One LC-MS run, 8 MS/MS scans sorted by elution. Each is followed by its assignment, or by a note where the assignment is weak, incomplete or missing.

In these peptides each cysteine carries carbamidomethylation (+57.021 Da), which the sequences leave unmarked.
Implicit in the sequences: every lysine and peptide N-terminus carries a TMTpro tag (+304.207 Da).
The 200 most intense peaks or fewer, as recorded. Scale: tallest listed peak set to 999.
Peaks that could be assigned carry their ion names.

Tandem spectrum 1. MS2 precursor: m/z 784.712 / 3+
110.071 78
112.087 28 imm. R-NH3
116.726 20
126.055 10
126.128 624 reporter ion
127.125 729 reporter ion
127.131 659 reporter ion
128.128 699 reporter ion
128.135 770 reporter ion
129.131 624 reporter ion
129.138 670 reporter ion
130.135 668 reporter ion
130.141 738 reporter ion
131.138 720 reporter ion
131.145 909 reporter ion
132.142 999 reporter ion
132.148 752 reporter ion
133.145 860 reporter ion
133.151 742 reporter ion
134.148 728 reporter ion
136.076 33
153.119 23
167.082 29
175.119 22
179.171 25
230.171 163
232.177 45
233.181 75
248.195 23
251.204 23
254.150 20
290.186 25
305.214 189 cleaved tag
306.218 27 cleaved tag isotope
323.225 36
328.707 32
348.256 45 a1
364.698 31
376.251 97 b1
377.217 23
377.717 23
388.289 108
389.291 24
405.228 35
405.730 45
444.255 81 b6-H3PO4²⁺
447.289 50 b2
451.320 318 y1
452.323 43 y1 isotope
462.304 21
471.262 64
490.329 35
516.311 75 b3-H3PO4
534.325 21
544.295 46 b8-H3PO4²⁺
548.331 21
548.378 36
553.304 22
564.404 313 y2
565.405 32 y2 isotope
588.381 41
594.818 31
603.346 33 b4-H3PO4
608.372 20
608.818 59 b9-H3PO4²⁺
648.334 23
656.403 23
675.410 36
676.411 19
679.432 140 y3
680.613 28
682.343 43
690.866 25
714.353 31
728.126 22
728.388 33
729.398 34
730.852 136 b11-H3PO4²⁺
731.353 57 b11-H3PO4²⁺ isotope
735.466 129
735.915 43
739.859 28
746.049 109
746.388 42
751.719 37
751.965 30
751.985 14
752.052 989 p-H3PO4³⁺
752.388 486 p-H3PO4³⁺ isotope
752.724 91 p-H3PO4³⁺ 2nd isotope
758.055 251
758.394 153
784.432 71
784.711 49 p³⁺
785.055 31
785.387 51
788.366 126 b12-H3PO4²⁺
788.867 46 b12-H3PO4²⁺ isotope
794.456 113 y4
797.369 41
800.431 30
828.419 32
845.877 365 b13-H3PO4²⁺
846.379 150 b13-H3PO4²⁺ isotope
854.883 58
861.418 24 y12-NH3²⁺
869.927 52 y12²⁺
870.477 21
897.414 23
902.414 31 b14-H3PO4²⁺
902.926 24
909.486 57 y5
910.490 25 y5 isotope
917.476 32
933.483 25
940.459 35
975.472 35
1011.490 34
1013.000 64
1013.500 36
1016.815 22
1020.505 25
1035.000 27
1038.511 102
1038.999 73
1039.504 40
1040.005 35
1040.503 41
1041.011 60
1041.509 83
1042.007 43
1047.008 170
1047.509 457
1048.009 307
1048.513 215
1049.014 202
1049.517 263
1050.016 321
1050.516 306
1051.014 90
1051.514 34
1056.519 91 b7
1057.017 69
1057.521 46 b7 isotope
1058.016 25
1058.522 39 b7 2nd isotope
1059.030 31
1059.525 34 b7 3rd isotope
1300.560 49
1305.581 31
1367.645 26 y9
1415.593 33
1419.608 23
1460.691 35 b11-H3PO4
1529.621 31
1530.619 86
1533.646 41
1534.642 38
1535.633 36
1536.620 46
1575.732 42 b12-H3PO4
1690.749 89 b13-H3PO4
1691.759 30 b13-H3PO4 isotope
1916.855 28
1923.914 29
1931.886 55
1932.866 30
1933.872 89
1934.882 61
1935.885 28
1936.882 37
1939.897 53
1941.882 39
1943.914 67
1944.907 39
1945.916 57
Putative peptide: AAS(+79.97)SQRAEEEDDDIK
ID confidence: 0.95
Alternatives: none in contention
Modified residues: phosphorylation on S3
Intensity explained: 70%
Protein: Charged multivesicular body protein 4c (CHMP4C, Q96CF2)
Precursor neutral mass: 2351.114 Da
Order not fixed by the main ion series: S4-R6

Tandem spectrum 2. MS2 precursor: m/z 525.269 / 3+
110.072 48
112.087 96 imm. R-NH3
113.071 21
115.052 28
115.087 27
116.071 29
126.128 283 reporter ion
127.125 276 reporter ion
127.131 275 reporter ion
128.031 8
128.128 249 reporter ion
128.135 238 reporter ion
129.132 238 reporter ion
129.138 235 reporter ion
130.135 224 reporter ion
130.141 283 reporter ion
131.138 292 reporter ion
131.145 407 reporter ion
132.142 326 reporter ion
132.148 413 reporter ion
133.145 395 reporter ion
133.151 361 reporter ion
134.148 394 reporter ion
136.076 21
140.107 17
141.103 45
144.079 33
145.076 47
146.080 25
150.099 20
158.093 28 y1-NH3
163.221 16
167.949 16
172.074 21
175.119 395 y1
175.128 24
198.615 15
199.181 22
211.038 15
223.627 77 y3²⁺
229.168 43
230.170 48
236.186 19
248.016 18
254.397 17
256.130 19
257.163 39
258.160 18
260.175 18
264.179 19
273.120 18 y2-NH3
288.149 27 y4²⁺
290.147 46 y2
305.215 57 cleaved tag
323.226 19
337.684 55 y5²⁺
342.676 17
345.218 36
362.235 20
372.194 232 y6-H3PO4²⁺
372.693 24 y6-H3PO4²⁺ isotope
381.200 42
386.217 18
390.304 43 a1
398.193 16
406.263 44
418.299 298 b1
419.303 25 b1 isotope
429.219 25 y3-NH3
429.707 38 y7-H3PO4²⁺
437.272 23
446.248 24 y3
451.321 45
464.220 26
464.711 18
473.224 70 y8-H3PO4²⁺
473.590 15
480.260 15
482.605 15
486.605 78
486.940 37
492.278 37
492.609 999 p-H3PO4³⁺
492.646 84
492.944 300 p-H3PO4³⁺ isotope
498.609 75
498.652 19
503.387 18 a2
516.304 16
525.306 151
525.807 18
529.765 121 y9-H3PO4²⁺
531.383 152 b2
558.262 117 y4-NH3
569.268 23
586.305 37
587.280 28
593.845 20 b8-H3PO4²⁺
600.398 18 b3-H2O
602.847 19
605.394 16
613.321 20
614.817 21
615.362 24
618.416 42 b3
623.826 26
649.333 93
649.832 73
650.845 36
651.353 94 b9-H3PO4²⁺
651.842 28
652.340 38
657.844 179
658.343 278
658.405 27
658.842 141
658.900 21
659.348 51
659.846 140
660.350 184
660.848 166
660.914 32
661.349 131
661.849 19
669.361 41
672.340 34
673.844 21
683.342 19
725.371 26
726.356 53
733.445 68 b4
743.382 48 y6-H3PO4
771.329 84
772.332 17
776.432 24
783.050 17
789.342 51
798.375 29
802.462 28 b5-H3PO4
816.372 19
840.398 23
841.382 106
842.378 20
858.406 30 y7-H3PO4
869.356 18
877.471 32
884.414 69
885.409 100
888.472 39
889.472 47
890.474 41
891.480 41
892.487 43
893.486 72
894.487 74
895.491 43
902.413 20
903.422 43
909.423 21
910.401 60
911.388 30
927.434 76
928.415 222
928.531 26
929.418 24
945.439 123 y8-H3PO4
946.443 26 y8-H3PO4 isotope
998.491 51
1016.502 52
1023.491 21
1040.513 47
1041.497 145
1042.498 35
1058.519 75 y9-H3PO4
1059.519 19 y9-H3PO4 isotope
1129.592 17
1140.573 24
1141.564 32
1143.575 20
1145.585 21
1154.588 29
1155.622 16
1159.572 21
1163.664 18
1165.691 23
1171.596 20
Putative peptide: LISDS(+79.97)VERDR
ID confidence: 0.99
Alternatives: none in contention
Modified residues: phosphorylation on S5
Intensity explained: 60%
Protein: Zinc finger CCCH domain-containing protein 13 (ZC3H13, Q5T200)
Precursor neutral mass: 1572.785 Da
Order not fixed by the main ion series: none

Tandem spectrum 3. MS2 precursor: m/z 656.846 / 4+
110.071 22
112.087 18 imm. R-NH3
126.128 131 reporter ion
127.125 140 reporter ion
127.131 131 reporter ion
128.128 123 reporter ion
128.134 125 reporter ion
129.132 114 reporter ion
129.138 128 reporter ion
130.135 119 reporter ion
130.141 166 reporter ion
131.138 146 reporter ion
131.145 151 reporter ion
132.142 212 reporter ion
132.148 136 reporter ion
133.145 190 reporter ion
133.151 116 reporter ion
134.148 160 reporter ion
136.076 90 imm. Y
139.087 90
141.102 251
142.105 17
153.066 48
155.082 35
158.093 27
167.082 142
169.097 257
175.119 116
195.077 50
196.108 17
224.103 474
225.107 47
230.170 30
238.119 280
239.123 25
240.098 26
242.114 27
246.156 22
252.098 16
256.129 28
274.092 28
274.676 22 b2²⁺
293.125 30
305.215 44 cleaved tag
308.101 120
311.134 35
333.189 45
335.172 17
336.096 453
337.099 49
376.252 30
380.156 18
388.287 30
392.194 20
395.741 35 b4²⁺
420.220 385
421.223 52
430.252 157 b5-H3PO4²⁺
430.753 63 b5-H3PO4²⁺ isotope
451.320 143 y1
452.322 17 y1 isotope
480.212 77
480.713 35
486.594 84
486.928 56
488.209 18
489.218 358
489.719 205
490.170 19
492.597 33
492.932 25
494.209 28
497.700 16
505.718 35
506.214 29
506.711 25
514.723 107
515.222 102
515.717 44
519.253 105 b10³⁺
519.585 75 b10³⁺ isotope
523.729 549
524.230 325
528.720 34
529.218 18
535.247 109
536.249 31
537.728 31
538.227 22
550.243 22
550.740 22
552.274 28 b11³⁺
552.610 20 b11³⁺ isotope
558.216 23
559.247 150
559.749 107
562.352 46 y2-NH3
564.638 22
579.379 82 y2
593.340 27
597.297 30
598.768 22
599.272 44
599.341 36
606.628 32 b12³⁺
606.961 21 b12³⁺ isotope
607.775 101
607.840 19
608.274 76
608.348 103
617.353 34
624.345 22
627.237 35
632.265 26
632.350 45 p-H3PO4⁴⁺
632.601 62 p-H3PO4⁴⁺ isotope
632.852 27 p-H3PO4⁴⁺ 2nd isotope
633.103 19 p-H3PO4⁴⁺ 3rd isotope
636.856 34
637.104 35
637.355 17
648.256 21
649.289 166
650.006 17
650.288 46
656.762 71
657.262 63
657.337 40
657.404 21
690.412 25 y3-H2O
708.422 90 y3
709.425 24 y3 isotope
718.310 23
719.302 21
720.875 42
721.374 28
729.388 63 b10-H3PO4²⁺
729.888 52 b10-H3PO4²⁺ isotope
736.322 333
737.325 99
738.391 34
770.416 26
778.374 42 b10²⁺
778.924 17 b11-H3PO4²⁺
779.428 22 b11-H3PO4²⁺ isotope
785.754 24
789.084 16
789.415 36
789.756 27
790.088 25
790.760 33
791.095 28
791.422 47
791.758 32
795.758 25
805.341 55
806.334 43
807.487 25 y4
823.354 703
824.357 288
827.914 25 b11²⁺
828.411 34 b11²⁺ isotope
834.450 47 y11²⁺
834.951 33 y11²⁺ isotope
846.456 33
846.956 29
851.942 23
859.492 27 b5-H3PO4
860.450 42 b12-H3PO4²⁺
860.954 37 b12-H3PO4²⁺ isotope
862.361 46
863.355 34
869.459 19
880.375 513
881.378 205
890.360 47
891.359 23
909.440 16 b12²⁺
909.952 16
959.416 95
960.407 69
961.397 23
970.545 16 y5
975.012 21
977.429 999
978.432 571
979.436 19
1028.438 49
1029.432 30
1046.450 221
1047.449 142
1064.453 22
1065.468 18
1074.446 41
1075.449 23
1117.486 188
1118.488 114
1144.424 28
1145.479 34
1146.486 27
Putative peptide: SRIES(+79.97)PERTDVYVEQK
ID confidence: 0.90
Alternatives: none in contention
Modified residues: phosphorylation on S5
Intensity explained: 24%
Protein: Zinc finger and BTB domain-containing protein 34 (ZBTB34, Q8NCN2)
Precursor neutral mass: 2623.355 Da
Order not fixed by the main ion series: S1-R2, I3-E4, P6-D10

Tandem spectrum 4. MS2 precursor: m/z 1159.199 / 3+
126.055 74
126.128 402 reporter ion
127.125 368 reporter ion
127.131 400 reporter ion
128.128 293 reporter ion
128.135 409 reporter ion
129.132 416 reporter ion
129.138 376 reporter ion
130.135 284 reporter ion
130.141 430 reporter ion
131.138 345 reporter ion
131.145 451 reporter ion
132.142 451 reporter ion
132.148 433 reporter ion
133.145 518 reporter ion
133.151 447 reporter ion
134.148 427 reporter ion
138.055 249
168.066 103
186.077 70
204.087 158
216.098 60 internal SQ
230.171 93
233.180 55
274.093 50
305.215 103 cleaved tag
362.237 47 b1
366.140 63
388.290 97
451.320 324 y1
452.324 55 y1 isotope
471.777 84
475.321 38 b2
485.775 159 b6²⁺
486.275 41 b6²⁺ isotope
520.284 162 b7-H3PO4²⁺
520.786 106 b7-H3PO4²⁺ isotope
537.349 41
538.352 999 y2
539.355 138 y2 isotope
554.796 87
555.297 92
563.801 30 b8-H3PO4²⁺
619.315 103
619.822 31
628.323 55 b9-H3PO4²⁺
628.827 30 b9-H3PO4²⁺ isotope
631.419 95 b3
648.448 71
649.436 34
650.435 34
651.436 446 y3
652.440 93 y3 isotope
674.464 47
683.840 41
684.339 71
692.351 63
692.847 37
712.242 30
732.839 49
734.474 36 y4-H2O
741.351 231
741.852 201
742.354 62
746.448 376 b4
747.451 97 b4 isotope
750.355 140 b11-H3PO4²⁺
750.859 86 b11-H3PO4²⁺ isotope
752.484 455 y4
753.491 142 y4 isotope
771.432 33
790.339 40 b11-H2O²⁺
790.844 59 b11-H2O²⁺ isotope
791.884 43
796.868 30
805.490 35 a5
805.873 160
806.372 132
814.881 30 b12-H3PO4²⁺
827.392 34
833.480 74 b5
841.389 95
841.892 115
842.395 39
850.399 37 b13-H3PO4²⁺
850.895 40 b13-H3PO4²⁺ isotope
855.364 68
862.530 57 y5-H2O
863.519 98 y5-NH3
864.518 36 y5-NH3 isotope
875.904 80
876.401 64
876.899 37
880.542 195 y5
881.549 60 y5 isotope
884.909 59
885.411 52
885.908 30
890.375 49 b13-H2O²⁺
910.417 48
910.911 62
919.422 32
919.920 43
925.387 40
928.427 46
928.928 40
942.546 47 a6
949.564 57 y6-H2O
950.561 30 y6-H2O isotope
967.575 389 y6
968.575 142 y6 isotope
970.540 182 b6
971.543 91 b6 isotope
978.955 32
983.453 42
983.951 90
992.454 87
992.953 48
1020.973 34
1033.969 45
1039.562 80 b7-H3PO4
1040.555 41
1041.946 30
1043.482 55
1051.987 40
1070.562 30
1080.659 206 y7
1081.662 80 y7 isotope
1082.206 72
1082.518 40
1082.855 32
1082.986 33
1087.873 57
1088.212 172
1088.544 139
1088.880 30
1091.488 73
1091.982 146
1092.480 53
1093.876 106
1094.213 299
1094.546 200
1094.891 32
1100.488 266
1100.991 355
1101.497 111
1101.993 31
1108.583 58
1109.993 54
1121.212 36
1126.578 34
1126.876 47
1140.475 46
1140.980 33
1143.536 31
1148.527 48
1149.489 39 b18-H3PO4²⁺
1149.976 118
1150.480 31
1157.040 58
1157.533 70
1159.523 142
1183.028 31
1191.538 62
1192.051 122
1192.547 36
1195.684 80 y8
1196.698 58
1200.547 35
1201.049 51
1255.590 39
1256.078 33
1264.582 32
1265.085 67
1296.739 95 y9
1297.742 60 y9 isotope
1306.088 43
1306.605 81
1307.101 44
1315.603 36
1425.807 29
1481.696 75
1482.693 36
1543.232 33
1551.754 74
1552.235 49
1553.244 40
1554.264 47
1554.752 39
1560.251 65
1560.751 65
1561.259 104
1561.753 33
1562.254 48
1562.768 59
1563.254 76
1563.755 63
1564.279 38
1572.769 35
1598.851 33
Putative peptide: GLRDSHS(+79.97)SEEDEAS(+79.97)SQTDLSQTISK
ID confidence: 0.50
Alternatives: GLRDSHS(+79.97)SEEDEASS(+79.97)QTDLSQTISK [0.35]; GLRDSHS(+79.97)S(+79.97)EEDEASSQTDLSQTISK [0.10]
The doubt is over which residue is modified.
Protein: Torsin-1A-interacting protein 1 (TOR1AIP1, Q5JTV8)
Precursor neutral mass: 3474.575 Da

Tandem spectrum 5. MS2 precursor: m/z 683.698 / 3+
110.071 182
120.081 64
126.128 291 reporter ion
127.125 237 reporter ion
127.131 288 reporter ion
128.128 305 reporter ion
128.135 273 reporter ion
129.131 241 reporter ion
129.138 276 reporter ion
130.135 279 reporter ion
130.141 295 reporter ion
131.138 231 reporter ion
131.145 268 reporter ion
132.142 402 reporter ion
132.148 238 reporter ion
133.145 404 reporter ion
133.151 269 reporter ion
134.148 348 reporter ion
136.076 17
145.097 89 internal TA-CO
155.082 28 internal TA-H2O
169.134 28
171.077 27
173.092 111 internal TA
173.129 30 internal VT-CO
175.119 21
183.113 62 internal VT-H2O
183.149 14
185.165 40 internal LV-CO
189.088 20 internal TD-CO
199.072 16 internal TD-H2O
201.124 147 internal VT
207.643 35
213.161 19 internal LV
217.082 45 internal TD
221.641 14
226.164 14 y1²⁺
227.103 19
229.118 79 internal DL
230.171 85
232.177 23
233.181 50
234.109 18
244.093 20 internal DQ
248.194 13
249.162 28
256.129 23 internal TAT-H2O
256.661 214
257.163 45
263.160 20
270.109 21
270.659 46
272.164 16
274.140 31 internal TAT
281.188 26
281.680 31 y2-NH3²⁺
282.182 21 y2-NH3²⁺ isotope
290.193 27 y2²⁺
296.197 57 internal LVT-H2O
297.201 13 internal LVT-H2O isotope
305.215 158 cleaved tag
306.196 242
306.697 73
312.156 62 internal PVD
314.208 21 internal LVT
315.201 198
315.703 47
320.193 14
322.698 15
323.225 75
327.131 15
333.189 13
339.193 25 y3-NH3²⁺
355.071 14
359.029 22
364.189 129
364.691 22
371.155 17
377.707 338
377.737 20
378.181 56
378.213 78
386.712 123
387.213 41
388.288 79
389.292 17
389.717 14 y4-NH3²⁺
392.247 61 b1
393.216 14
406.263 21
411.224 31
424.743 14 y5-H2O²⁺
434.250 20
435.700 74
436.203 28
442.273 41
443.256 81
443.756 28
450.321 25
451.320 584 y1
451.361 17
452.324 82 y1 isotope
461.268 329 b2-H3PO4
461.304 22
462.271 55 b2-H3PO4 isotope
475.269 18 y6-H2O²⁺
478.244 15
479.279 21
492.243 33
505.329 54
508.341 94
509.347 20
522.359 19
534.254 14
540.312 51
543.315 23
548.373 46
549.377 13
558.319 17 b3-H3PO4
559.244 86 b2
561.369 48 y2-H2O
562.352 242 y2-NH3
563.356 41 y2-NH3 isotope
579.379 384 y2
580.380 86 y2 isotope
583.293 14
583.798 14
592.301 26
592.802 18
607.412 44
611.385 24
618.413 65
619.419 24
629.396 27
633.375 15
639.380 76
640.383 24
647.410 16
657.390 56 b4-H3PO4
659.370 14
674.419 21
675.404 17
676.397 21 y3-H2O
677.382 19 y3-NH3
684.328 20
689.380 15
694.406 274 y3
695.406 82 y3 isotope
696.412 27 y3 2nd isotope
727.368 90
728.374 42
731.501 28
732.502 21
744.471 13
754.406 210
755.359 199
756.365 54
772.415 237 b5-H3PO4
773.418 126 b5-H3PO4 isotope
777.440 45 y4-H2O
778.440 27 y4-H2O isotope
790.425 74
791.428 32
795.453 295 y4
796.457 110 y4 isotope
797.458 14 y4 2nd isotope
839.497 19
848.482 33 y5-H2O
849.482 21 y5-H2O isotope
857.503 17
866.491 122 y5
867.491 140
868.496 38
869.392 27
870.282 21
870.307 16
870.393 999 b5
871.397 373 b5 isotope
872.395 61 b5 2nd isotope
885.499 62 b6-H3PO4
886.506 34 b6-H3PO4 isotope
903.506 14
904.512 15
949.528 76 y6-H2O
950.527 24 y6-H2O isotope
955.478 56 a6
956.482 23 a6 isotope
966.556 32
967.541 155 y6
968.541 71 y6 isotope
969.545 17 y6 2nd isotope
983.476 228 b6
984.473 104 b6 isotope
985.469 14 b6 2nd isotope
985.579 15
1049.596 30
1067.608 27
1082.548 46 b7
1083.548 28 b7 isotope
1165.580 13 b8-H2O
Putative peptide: SS(+79.97)PVDLVTATDQK
ID confidence: 0.98
Alternatives: none in contention
Modified residues: phosphorylation on S2
Intensity explained: 70%
Protein: Inositol monophosphatase 1 (IMPA1, P29218)
Precursor neutral mass: 2048.072 Da
Order not fixed by the main ion series: P3-D5

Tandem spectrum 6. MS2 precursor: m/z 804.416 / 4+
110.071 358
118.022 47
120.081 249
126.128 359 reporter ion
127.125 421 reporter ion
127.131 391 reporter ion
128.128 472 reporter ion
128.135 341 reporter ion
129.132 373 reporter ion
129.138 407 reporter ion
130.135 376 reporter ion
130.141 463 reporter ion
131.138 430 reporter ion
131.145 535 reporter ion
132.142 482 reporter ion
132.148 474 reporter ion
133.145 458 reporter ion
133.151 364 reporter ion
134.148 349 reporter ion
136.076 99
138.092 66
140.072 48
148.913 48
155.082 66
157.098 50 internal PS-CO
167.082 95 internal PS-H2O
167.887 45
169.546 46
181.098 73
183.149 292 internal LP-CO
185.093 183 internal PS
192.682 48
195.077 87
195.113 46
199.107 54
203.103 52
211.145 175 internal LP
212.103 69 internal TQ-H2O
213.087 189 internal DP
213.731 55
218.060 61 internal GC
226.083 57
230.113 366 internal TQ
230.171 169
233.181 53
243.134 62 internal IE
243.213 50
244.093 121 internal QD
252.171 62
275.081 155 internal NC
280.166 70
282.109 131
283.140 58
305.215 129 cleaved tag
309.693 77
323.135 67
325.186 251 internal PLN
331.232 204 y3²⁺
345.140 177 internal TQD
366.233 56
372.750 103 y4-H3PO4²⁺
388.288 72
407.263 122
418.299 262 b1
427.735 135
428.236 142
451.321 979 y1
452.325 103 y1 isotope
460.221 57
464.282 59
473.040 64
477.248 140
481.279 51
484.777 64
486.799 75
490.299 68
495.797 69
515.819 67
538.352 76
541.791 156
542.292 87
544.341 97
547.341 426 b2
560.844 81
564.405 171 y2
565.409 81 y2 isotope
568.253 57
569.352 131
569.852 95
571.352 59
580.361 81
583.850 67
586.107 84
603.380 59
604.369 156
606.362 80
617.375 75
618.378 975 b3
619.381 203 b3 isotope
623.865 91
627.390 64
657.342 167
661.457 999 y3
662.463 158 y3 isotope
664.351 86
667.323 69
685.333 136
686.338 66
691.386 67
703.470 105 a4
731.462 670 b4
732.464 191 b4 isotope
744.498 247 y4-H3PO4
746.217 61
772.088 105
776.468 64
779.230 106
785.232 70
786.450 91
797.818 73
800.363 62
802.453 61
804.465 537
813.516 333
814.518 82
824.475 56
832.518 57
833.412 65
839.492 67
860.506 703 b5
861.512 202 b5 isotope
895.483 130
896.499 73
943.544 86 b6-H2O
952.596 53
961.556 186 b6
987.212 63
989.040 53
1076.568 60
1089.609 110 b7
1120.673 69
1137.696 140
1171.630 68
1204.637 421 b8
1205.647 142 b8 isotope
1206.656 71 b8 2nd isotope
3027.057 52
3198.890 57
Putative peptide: LEAIETQDPSLGCGLPLNCT(+79.97)PIK
ID confidence: 0.98
Alternatives: none in contention
Modified residues: phosphorylation on T20
Intensity explained: 67%
Protein: Histone chaperone ASF1B (ASF1B, Q9NVP2)
Precursor neutral mass: 3213.635 Da
Order not fixed by the main ion series: P9-T20

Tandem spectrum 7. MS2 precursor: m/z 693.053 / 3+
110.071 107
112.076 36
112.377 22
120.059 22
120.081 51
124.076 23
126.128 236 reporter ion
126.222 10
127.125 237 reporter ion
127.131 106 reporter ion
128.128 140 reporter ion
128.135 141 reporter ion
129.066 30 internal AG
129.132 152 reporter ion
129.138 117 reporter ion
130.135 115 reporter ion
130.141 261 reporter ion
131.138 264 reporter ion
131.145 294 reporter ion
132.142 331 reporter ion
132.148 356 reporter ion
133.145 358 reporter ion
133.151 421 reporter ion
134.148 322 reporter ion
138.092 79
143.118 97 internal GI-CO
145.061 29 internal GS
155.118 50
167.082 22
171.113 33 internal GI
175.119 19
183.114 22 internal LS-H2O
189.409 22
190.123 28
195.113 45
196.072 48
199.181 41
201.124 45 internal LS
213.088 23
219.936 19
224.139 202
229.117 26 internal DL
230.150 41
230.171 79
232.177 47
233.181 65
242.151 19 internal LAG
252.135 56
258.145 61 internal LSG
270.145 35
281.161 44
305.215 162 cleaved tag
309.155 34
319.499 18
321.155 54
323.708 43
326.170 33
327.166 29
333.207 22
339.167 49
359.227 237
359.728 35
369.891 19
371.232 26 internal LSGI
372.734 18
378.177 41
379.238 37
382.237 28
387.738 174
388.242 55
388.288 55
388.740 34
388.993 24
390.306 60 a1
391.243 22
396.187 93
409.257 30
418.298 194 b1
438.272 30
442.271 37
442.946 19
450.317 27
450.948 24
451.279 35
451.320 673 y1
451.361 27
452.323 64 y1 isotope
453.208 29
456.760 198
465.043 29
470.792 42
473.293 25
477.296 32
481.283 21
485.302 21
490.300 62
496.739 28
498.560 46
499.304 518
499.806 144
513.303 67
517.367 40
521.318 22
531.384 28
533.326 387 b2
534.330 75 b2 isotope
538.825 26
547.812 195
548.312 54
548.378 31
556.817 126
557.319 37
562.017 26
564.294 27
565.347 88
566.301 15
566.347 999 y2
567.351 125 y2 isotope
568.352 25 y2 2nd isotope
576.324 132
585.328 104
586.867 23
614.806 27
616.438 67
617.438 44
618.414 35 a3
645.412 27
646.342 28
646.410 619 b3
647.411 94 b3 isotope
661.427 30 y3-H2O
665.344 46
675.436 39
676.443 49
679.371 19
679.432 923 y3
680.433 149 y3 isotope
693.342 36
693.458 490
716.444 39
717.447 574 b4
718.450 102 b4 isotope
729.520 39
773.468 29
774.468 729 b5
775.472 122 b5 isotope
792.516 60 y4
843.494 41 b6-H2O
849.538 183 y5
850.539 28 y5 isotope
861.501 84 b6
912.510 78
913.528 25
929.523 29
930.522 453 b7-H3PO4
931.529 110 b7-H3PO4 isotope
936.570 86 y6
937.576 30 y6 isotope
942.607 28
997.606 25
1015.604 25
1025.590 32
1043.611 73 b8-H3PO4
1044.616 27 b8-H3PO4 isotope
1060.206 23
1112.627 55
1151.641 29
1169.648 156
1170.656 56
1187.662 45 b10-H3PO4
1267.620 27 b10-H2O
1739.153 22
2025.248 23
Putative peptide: IDLAGSS(+79.97)LSGILDK
ID confidence: 0.95
Alternatives: none in contention
Modified residues: phosphorylation on S7
Intensity explained: 64%
Protein: SH3 domain-containing kinase-binding protein 1 (SH3KBP1, Q96B97)
Precursor neutral mass: 2076.137 Da
Order not fixed by the main ion series: S7-L8

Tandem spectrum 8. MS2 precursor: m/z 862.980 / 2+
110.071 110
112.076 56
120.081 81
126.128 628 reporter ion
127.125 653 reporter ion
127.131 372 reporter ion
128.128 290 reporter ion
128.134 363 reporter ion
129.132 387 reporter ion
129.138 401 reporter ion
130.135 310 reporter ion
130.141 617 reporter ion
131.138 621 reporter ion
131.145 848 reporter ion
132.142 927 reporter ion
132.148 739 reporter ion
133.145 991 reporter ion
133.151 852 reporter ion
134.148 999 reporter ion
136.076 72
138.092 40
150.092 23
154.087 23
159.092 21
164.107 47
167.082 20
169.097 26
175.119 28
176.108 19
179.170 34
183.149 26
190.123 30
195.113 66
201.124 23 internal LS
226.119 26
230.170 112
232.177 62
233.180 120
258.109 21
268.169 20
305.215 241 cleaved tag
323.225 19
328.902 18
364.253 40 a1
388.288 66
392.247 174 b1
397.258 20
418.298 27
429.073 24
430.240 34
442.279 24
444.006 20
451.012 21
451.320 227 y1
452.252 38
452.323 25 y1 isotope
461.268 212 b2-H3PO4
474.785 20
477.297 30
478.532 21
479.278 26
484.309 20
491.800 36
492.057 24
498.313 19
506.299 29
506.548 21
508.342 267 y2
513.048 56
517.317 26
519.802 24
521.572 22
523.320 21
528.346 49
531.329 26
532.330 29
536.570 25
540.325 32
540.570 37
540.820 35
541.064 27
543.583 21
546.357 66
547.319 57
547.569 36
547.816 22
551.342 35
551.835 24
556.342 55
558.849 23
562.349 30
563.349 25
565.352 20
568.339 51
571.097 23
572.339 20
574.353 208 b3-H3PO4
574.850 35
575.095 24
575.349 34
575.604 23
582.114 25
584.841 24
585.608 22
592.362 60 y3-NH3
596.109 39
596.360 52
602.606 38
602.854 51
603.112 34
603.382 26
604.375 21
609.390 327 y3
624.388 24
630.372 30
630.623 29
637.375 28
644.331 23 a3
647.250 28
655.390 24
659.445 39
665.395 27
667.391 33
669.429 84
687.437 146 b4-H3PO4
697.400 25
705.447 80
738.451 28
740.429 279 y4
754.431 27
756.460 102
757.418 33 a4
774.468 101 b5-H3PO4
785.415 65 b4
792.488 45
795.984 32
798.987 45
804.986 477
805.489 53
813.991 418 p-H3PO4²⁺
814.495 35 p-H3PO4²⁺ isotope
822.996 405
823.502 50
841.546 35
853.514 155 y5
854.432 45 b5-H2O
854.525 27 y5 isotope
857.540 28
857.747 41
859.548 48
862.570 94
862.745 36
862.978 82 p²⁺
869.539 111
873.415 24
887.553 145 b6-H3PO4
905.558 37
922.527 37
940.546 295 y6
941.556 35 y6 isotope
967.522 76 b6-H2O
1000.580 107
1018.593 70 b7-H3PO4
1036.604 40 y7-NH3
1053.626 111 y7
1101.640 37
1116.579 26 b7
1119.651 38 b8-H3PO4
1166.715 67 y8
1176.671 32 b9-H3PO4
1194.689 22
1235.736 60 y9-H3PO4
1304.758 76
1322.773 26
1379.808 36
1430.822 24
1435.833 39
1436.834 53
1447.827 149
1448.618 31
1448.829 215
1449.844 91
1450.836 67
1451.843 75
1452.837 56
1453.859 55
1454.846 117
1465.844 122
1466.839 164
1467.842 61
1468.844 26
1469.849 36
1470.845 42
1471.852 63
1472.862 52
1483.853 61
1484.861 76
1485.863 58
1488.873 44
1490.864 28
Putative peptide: SS(+79.97)LLSLMTGK
ID confidence: 0.99
Alternatives: none in contention
Modified residues: phosphorylation on S2
Intensity explained: 66%
Protein: Rab11 family-interacting protein 1 (RAB11FIP1, Q6WKZ4)
Precursor neutral mass: 1723.945 Da
Order not fixed by the main ion series: none

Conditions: The origin of the sample is Homo sapiens. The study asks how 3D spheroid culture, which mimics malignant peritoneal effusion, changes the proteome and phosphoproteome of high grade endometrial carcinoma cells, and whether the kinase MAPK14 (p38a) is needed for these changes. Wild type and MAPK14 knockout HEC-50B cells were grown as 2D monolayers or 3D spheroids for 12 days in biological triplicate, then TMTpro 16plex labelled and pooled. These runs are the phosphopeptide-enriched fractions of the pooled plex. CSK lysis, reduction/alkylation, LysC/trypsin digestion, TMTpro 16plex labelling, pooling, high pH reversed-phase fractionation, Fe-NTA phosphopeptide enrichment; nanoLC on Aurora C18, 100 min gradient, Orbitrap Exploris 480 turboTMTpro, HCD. Sample conditions: strain: HEC-50B; material: cells; time: 12 days culture; extract: phosphopeptides (Fe-NTA enrichment); mixed conditions: wild type and MAPK14 knockout, 2D monolayer and 3D spheroid; fraction: 3. Proteolytic enzyme: trypsin. The fragmentation method was HCD, and the measurements were made on Orbitrap Exploris 480.